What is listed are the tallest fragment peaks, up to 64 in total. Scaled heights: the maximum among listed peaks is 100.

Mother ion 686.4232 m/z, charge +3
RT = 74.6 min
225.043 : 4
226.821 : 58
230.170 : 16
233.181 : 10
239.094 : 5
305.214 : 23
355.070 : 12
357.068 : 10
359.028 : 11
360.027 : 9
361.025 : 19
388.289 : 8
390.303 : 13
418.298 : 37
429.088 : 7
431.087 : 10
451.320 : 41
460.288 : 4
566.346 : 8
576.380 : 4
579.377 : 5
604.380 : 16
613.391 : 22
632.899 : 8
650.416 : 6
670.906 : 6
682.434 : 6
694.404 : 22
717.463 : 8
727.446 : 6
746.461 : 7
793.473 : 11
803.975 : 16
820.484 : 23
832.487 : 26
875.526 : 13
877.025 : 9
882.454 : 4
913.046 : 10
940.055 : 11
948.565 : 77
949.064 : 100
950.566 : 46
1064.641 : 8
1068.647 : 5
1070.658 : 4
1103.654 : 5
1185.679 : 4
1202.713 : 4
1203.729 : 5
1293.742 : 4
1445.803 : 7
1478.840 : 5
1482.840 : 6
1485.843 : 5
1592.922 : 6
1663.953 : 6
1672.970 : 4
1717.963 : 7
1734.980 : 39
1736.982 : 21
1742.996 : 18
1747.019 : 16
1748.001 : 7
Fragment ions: 451.320 y1 +K[TMTpro] | 566.346 y2 +D | 694.404 y3 +Q | 793.473 y4 +V | 613.391 y5 2+ +K[TMTpro] | 670.906 y6 2+ +D | 727.446 y7 2+ +L | 820.484 y8 2+ +W | 418.298 b1 +[TMTpro]-L | 604.380 b2 +W | 717.463 b3 +L | 832.487 b4 +D | 632.899 b5 2+ +K[TMTpro] | 682.434 b6 2+ +V | 746.461 b7 2+ +Q | 803.975 b8 2+ +D | 390.303 a1 | 576.380 a2 | 305.214 tag ion
Peptide candidates:
1. [TMTpro]-LWLDK[TMTpro]VQDK[TMTpro] [confident, 99%]
Modifications: a TMTpro tag on the N-terminus, a TMTpro tag on K5 and a TMTpro tag on K9
Chemical formula: C77[13C]21H160N16[15N]6O24
Theoretical neutral mass: 2056.2502 Da
Mass error: -1.2 ppm
Matched intensity: 32%
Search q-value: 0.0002

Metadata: Protease used: trypsin. Mass spectrometer used: Orbitrap Fusion Lumos.